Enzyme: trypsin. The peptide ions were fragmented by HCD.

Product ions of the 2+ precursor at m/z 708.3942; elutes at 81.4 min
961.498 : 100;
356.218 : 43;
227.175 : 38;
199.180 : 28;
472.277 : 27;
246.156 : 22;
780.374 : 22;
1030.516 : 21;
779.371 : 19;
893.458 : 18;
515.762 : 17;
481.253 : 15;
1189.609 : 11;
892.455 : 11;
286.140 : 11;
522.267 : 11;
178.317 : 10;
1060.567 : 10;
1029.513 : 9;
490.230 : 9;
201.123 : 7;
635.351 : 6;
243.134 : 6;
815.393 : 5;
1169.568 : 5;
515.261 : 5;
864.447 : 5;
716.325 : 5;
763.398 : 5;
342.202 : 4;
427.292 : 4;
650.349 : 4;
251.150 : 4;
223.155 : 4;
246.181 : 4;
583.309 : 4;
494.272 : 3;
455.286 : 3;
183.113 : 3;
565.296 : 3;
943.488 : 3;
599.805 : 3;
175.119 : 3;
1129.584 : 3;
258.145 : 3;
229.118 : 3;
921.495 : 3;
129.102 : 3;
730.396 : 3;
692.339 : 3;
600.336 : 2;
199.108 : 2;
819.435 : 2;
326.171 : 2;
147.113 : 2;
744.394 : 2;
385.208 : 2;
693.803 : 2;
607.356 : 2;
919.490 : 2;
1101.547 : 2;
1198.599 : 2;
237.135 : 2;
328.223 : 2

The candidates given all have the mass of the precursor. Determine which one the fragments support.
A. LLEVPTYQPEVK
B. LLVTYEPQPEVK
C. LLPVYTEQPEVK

A, sequence LLEVPTYQPEVK.

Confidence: 99%
Matched peaks: y1 at 147.11; y2 at 246.18; y4 at 472.28; y5 at 600.34; y6 at 763.40; y7 at 864.45; y8 at 961.50; y8++ at 481.25; y9 at 1060.57; y10 at 1189.61; b2 at 227.18; b3 at 356.22; b4 at 455.29; y1-H2O at 129.10; y5-NH3 at 583.31; y8-H2O at 943.49; a2 at 199.18; a3 at 328.22; a4 at 427.29; PT internal at 199.11; EV-CO internal at 201.12; EV internal at 229.12; LE internal at 243.13; EVP internal at 326.17; LEV internal at 342.20; PTYQ internal at 490.23; PTYQPE internal at 716.33
Apparently also in the isolation window: DGLVHISMLSDAR, 2+, precursor 707.36. Ions: y1 at 175.12; y2 at 246.16; b3 at 286.14; b4 at 385.21; b5 at 522.27; b6 at 635.35; y6 at 692.34; y7 at 779.37; y8 at 892.46; y9 at 1029.51